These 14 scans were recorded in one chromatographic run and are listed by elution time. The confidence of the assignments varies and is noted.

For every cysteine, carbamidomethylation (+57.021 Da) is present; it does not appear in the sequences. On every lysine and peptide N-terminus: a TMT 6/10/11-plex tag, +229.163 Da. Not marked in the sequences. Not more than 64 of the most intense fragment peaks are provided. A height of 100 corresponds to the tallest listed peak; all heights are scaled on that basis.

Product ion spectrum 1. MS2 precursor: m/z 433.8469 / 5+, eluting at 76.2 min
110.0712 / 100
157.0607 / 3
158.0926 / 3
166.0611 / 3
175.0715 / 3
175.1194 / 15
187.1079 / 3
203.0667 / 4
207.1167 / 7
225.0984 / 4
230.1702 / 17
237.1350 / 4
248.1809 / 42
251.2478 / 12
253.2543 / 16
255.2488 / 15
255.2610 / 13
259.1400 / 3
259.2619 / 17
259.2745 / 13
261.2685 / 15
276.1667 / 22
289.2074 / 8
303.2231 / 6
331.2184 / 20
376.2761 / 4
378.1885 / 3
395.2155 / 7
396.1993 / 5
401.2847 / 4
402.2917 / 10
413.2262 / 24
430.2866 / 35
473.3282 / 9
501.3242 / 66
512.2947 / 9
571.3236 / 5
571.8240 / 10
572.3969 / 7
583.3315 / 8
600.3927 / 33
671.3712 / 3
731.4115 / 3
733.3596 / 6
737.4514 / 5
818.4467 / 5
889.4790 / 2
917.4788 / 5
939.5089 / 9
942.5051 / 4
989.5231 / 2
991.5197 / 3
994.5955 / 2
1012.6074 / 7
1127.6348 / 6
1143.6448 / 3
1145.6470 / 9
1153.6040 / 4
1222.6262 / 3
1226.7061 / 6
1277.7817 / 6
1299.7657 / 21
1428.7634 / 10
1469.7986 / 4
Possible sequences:
1) GWDEIAVLVLDNVVHTR - very likely, 90%
Neutral mass: 2164.198 Da
Fragment matches:
m/z 110.0712: imm H
m/z 158.0926: y1-NH3
m/z 175.1194: y1
m/z 207.1167: y3^2
m/z 230.1702: whole tag
m/z 259.1400: y2-NH3
m/z 276.1667: y2
m/z 395.2155: y3-H2O
m/z 396.1993: y3-NH3
m/z 413.2262: y3
m/z 512.2947: y4

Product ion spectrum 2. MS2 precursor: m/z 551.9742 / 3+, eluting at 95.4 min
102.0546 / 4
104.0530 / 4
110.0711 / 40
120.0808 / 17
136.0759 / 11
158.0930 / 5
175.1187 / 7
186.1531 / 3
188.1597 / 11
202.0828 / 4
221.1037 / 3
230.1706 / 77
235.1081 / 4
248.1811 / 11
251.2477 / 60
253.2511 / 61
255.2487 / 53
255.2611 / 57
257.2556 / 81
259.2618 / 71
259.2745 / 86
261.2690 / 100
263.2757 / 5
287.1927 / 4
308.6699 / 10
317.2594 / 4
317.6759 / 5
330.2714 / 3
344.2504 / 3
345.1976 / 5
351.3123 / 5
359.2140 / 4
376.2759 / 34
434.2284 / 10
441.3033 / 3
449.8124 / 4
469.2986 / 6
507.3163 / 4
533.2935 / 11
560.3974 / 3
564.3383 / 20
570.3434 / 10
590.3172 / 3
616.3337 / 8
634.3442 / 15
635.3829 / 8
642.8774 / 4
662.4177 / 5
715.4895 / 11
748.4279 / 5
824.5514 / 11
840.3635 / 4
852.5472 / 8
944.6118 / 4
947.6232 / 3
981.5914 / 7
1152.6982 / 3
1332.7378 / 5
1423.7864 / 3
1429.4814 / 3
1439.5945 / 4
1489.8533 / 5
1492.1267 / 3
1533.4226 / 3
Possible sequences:
1) GM(ox)VTISNAAGMK - very likely, 90%
Neutral mass: 1652.901 Da
Fragment matches:
m/z 104.0530: imm M
m/z 230.1706: whole tag
m/z 287.1927: b1
m/z 345.1976: y5-NH3^2
m/z 376.2759: y1
m/z 434.2284: b2
m/z 469.2986: b3-CH4SO
m/z 507.3163: y2
m/z 533.2935: b3
m/z 564.3383: y3
m/z 570.3434: b4-CH4SO
m/z 616.3337: b4-H2O
m/z 634.3442: b4

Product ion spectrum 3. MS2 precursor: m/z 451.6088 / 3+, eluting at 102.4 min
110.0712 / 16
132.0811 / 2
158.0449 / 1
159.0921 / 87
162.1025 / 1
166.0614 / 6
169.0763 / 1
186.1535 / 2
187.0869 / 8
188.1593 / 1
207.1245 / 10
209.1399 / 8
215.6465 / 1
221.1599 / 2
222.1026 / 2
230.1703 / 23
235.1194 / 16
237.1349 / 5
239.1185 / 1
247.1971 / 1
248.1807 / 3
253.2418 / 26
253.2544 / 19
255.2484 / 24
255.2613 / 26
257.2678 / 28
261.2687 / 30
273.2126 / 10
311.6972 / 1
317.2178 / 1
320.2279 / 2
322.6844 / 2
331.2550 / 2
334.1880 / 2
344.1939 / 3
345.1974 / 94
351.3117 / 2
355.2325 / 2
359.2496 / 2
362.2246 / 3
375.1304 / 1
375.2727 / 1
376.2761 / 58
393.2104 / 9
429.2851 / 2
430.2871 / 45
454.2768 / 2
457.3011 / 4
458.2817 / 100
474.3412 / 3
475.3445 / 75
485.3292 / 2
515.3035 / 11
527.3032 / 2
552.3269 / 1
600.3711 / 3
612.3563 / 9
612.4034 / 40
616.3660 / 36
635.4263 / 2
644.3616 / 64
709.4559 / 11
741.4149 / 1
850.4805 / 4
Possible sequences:
1) DIWPHVK - near certain, 99%
Neutral mass: 1351.805 Da
Fragment matches:
m/z 110.0712: imm H
m/z 159.0921: imm W
m/z 207.1245: internal PH-CO
m/z 209.1399: internal HV-CO
m/z 230.1703: whole tag
m/z 235.1194: internal PH
m/z 237.1349: internal HV
m/z 334.1880: internal PHV
m/z 345.1974: b1
m/z 355.2325: y4^2
m/z 359.2496: y1-NH3
m/z 376.2761: y1
m/z 430.2871: a2
m/z 458.2817: b2
m/z 475.3445: y2
m/z 612.4034: y3
m/z 616.3660: a3
m/z 644.3616: b3
m/z 709.4559: y4
m/z 741.4149: b4

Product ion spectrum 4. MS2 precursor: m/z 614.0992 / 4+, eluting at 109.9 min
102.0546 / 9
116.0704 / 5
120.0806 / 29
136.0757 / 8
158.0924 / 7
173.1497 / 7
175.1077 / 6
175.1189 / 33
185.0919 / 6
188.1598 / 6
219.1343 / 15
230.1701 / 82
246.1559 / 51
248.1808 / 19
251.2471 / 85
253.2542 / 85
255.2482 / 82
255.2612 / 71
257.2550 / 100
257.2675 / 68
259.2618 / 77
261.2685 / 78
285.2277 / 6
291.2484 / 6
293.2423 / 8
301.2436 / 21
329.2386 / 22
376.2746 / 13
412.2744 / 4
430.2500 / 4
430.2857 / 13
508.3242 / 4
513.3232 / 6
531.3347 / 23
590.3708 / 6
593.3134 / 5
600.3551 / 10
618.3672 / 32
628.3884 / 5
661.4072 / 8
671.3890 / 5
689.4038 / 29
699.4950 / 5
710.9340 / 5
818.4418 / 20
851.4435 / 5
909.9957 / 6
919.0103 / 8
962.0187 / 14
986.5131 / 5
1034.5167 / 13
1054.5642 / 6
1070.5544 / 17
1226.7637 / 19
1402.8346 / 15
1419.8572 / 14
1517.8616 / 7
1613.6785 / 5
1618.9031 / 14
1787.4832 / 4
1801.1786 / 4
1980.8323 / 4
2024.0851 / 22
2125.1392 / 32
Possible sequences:
1) VTTSAETDFTRGIKLEAR - near certain, 99%
Neutral mass: 2452.368 Da
Fragment matches:
m/z 102.0546: imm E
m/z 120.0806: imm F
m/z 158.0924: y1-NH3
m/z 175.1189: y1
m/z 230.1701: whole tag
m/z 246.1559: y2
m/z 301.2436: a1
m/z 329.2386: b1
m/z 412.2744: b2-H2O
m/z 430.2857: b2
m/z 508.3242: y7^2
m/z 513.3232: b3-H2O
m/z 531.3347: b3
m/z 590.3708: a4
m/z 600.3551: b4-H2O
m/z 618.3672: b4
m/z 628.3884: y9-NH3^2
m/z 661.4072: a5
m/z 671.3890: b5-H2O
m/z 689.4038: b5
m/z 818.4418: b6
m/z 909.9957: y14-NH3^2
m/z 962.0187: y15^2
m/z 1034.5167: b8
m/z 1054.5642: y17-NH3^2
m/z 1402.8346: y10-NH3
m/z 1419.8572: y10
m/z 1517.8616: y11-NH3
m/z 1618.9031: y12-NH3
m/z 2024.0851: y16
m/z 2125.1392: y17

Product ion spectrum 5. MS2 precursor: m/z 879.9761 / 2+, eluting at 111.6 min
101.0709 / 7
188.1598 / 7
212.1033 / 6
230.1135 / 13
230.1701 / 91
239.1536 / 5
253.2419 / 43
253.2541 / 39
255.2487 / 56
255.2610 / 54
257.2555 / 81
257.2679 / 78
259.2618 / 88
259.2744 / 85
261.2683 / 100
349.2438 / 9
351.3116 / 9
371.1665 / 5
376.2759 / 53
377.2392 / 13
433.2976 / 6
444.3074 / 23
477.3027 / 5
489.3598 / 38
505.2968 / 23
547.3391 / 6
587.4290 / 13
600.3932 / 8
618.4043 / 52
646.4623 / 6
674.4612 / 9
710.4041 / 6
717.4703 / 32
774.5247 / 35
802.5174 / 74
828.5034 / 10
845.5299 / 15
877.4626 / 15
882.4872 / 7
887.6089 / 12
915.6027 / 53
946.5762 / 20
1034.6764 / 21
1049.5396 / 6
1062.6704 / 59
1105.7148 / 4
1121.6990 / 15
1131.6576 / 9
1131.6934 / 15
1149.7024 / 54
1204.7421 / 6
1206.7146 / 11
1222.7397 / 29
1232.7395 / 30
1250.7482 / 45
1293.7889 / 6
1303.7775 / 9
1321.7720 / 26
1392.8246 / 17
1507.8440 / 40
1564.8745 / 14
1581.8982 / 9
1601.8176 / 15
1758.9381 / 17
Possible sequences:
1) FQLSGDATYNGK - very likely, 90%
Neutral mass: 1757.938 Da
Fragment matches:
m/z 101.0709: imm Q
m/z 230.1701: whole tag
m/z 349.2438: a1
m/z 376.2759: y1
m/z 377.2392: b1
m/z 433.2976: y2
m/z 477.3027: a2
m/z 505.2968: b2
m/z 547.3391: y3
m/z 710.4041: y4
m/z 877.4626: b6
m/z 882.4872: y6
m/z 1049.5396: b8
m/z 1758.9381: precursor
Further peaks fit a co-eluting peptide: KSQIFSTAADGQTQVEIK (3+), giving y2 489.3598, y3 618.4043, b2 674.4612, y4 717.4703, b3 802.5174, y5 845.5299, b4 915.6027, y6 946.5762, b5 1062.6704, y8 1131.6576, b6 1149.7024, b7 1250.7482, b9 1392.8246, b10 1507.8440, b11 1564.8745

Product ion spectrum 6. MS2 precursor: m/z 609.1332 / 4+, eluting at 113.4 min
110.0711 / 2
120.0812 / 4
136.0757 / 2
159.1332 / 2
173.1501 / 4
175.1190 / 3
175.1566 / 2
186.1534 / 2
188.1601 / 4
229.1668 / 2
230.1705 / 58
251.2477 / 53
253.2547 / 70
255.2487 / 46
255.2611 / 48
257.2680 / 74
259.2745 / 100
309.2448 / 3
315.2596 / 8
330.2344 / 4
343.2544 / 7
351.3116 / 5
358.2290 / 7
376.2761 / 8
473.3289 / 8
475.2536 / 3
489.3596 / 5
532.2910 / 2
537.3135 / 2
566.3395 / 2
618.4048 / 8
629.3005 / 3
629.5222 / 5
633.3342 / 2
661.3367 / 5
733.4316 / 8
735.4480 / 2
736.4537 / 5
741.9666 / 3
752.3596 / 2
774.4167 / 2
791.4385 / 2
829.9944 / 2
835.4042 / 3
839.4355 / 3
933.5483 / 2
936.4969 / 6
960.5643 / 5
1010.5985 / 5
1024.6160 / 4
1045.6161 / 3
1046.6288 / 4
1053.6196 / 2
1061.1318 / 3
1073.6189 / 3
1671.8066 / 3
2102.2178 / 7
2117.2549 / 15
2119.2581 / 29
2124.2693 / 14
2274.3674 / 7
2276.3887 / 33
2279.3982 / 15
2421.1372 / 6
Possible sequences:
1) QSSELKVLKDELK - very likely, 90%
Neutral mass: 2432.504 Da
Fragment matches:
m/z 230.1705: whole tag
m/z 330.2344: a1
m/z 358.2290: b1
m/z 376.2761: y1
m/z 489.3596: y2
m/z 532.2910: b3
m/z 566.3395: b6^2
m/z 618.4048: y3
m/z 661.3367: b4
m/z 733.4316: y4
m/z 774.4167: b5

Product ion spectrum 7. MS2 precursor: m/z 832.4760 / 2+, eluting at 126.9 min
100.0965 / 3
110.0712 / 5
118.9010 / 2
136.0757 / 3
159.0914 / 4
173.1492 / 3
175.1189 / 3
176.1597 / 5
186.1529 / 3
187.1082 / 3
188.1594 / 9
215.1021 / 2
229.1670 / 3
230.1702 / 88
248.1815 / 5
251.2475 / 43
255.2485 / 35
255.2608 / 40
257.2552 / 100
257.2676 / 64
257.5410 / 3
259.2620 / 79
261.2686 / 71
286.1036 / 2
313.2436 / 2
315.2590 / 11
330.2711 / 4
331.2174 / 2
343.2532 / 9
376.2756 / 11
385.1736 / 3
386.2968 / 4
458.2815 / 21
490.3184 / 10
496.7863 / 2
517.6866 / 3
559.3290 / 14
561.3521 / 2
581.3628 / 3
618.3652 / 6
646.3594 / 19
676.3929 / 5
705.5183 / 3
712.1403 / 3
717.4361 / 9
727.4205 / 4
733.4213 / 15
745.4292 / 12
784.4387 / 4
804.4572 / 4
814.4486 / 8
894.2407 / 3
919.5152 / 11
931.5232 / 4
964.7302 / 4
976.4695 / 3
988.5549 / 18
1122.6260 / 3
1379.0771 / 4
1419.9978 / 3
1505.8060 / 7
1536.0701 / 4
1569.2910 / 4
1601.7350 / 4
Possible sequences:
1) LDTSVSVGWNK - near certain, 99%
Neutral mass: 1662.937 Da
Fragment matches:
m/z 159.0914: imm W
m/z 230.1702: whole tag
m/z 315.2590: a1
m/z 343.2532: b1
m/z 376.2756: y1
m/z 458.2815: b2
m/z 490.3184: y2
m/z 559.3290: b3
m/z 618.3652: a4
m/z 646.3594: b4
m/z 676.3929: y3
m/z 717.4361: a5
m/z 727.4205: b5-H2O
m/z 733.4213: y4
m/z 745.4292: b5
m/z 814.4486: b6-H2O
m/z 919.5152: y6
m/z 931.5232: b7
m/z 988.5549: b8

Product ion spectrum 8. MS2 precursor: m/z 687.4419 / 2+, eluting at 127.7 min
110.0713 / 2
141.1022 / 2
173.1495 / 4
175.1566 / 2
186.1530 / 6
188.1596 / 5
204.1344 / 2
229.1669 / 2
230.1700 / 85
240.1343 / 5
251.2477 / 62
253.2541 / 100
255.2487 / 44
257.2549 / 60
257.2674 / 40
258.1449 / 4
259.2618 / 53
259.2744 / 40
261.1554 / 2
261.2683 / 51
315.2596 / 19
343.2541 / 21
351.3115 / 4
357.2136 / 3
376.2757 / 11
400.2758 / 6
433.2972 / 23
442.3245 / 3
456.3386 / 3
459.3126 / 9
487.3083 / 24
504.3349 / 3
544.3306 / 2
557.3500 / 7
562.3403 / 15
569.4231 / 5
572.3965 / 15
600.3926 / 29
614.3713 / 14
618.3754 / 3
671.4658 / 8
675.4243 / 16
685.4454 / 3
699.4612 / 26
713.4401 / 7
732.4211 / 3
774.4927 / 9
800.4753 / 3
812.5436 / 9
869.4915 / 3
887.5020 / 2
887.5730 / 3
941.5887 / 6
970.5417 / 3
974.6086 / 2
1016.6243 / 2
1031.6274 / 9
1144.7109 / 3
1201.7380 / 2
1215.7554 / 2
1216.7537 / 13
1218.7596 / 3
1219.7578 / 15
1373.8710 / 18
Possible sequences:
1) LGSLVIEGK - near certain, 99%
Neutral mass: 1372.869 Da
Fragment matches:
m/z 230.1700: whole tag
m/z 240.1343: internal GSL-H2O
m/z 258.1449: internal GSL
m/z 315.2596: a1
m/z 343.2541: b1
m/z 357.2136: internal GSLV
m/z 376.2757: y1
m/z 400.2758: b2
m/z 433.2972: y2
m/z 459.3126: a3
m/z 487.3083: b3
m/z 544.3306: y3-H2O
m/z 562.3403: y3
m/z 572.3965: a4
m/z 600.3926: b4
m/z 671.4658: a5
m/z 675.4243: y4
m/z 699.4612: b5
m/z 774.4927: y5
m/z 812.5436: b6
m/z 887.5730: y6
m/z 941.5887: b7
m/z 974.6086: y7
m/z 1031.6274: y8
m/z 1373.8710: precursor

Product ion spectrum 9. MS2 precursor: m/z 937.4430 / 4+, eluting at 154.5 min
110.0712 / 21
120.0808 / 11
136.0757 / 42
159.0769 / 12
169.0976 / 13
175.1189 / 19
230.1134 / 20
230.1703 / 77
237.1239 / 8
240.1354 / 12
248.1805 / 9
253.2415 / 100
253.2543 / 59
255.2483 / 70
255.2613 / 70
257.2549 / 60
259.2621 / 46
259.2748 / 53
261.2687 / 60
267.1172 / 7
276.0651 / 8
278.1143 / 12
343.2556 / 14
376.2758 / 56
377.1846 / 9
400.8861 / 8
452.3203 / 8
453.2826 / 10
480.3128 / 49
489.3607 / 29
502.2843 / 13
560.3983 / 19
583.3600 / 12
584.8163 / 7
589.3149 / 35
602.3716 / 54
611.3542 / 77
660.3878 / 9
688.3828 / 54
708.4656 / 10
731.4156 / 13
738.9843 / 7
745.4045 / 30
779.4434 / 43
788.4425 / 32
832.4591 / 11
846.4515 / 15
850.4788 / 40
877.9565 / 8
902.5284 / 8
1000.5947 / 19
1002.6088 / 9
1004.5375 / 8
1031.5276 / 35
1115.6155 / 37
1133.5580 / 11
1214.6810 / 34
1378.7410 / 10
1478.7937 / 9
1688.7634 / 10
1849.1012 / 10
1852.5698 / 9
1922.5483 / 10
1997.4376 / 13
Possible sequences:
1) IHMPAALMYNLCDDNYNWYYHTEPEK - very likely, 90%
Neutral mass: 3745.743 Da
Fragment matches:
m/z 110.0712: imm H
m/z 136.0757: imm Y
m/z 230.1703: whole tag
m/z 240.1354: internal PAA
m/z 343.2556: b1
m/z 376.2758: y1
m/z 452.3203: a2
m/z 480.3128: b2
m/z 583.3600: a3
m/z 602.3716: y3
m/z 611.3542: b3
m/z 731.4156: y4
m/z 779.4434: b5
m/z 832.4591: y5
m/z 850.4788: b6

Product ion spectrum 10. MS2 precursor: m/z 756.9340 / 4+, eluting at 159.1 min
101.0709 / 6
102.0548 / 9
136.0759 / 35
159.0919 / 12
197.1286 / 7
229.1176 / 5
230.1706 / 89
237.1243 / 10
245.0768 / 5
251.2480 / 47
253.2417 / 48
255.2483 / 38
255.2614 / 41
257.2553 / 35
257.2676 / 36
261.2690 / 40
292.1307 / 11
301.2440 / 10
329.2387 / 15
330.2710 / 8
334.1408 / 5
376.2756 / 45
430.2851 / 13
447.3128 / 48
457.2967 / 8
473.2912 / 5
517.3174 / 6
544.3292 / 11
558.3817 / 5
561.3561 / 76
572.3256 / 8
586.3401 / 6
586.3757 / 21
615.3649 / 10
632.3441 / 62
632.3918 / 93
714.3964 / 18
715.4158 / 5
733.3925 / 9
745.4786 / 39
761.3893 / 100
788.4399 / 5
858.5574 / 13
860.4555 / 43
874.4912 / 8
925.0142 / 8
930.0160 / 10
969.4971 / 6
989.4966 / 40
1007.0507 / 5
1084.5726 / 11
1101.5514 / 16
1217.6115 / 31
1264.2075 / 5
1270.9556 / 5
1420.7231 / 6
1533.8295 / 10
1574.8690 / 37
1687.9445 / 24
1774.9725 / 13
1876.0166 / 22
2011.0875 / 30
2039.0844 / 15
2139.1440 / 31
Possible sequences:
1) VTSDEVELDKLSTYQILANAK - near certain, 99%
Neutral mass: 3023.707 Da
Fragment matches:
m/z 101.0709: imm Q
m/z 102.0548: imm E
m/z 136.0759: imm Y
m/z 229.1176: internal EV
m/z 230.1706: whole tag
m/z 245.0768: internal DE
m/z 292.1307: internal YQ
m/z 301.2440: a1
m/z 329.2387: b1
m/z 376.2756: y1
m/z 430.2851: b2
m/z 447.3128: y2
m/z 473.2912: internal DK
m/z 517.3174: b3
m/z 544.3292: y3-NH3
m/z 558.3817: internal KLS
m/z 561.3561: y3
m/z 586.3757: internal LDK
m/z 615.3649: y4-NH3
m/z 632.3441: b4
m/z 632.3918: y4
m/z 715.4158: internal ELDK
m/z 733.3925: a5
m/z 745.4786: y5
m/z 761.3893: b5
m/z 858.5574: y6
m/z 860.4555: b6
m/z 930.0160: b13-NH3^2
m/z 989.4966: b7
m/z 1084.5726: b8-H2O
m/z 1217.6115: b9
m/z 1574.8690: b10
m/z 1687.9445: b11
m/z 1774.9725: b12
m/z 1876.0166: b13
m/z 2011.0875: a14
m/z 2039.0844: b14

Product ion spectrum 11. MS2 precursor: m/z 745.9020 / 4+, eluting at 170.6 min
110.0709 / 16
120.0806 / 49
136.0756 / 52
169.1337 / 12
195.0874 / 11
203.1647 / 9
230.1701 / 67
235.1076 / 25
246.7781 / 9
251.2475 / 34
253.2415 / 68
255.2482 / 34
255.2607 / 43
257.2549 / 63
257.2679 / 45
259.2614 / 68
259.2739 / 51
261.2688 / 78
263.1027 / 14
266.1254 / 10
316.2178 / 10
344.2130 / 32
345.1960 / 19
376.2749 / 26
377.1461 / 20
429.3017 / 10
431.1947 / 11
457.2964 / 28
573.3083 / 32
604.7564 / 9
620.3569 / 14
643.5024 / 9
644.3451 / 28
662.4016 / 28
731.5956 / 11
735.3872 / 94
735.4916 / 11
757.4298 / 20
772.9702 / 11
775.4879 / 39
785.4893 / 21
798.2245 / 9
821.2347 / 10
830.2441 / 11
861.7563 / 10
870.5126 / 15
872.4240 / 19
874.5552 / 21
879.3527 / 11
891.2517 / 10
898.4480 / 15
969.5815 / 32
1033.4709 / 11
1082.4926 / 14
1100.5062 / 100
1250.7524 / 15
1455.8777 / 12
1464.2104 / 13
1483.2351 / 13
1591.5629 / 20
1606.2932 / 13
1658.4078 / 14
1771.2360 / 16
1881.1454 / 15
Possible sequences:
1) NIYDYSDLFAVDPVAGHVLTNAK - very likely, 90%
Neutral mass: 2979.579 Da
Fragment matches:
m/z 110.0709: imm H
m/z 120.0806: imm F
m/z 136.0756: imm Y
m/z 230.1701: whole tag
m/z 266.1254: internal AGH
m/z 316.2178: a1
m/z 344.2130: b1
m/z 376.2749: y1
m/z 429.3017: a2
m/z 457.2964: b2
m/z 620.3569: b3
m/z 662.4016: y4
m/z 735.3872: b4
m/z 775.4879: y5
m/z 874.5552: y6
m/z 898.4480: b5
m/z 1082.4926: b7-H2O
m/z 1100.5062: b7

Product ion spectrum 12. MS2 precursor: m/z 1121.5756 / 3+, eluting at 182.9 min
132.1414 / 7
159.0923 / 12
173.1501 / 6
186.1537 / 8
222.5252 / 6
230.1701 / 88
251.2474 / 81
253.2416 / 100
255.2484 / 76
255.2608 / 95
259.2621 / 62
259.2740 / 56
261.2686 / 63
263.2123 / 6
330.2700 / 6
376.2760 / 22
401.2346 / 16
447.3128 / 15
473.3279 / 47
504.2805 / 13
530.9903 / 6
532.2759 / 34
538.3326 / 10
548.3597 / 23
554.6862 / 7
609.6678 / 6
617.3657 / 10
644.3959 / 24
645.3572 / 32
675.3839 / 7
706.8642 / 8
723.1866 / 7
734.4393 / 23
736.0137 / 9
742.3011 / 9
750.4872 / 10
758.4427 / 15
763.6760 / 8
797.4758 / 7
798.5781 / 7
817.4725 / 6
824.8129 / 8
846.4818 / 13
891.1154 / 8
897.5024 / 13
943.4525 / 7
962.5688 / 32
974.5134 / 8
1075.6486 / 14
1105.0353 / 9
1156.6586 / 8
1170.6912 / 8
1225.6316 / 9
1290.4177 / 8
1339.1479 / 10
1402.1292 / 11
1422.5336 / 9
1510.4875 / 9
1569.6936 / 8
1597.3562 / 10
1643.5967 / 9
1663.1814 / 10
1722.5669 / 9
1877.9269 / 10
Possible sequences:
1) YKPDIVWADMVDDMGPSSYWTAK - very likely, 90%
Neutral mass: 3361.705 Da
Fragment matches:
m/z 159.0923: imm W
m/z 230.1701: whole tag
m/z 376.2760: y1
m/z 447.3128: y2
m/z 538.3326: b5^2
m/z 548.3597: y3
m/z 734.4393: y4
m/z 750.4872: b2
m/z 897.5024: y5
m/z 962.5688: b4
m/z 1075.6486: b5
m/z 1225.6316: y9
m/z 1569.6936: y12-NH3

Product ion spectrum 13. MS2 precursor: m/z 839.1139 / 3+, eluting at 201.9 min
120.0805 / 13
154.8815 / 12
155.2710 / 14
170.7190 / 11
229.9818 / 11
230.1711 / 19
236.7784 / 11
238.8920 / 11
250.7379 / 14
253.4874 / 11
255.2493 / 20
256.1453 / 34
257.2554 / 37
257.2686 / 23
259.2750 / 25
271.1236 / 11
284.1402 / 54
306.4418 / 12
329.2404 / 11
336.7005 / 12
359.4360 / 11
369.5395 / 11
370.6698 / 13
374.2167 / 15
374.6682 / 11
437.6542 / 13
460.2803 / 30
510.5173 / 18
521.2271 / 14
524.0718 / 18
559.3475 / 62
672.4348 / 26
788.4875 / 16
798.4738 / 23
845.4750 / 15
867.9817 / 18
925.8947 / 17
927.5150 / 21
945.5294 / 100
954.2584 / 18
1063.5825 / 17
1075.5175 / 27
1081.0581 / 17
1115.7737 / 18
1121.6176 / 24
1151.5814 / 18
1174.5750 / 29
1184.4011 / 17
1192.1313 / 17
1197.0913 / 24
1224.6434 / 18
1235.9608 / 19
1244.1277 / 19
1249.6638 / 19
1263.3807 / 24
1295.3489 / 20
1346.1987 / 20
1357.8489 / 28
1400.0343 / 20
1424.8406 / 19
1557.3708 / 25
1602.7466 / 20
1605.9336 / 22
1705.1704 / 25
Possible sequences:
1) VMVIGSEIPWVEACVLEAGAR - very likely, 90%
Neutral mass: 2514.320 Da
Fragment matches:
m/z 230.1711: whole tag
m/z 329.2404: b1
m/z 374.2167: y4
m/z 460.2803: b2
m/z 559.3475: b3
m/z 672.4348: b4
m/z 798.4738: b6-H2O
m/z 927.5150: b7-H2O
m/z 945.5294: b7
m/z 1075.5175: y10
m/z 1174.5750: y11

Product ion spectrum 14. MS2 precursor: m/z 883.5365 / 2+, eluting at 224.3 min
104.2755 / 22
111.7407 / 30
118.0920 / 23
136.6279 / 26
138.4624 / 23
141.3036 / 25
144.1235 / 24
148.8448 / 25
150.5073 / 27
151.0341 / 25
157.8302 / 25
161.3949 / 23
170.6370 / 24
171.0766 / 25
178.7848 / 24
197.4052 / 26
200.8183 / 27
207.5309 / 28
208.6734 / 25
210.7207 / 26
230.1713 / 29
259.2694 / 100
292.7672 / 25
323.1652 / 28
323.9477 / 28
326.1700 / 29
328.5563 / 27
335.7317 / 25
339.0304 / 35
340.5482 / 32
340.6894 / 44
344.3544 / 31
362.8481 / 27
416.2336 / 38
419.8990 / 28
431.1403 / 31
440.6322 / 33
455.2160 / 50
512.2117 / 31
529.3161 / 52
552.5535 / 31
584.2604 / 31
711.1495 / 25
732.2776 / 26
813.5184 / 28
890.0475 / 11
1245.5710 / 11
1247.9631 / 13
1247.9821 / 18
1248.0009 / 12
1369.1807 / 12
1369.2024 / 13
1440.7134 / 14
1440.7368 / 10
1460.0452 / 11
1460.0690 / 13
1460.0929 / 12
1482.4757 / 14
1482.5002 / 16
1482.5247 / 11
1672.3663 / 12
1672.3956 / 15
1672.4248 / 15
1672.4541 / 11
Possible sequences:
1) GELVPLDEVLALLR - toss-up, 60%
Neutral mass: 1765.058 Da
Fragment matches:
m/z 230.1713: whole tag
m/z 416.2336: b2
m/z 529.3161: b3
m/z 813.5184: y7

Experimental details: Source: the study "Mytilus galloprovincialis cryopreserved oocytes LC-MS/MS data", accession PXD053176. The sample derives from Mytilus galloprovincialis. The peptides come from proteins digested with trypsin. MS instrument: LTQ Orbitrap Elite.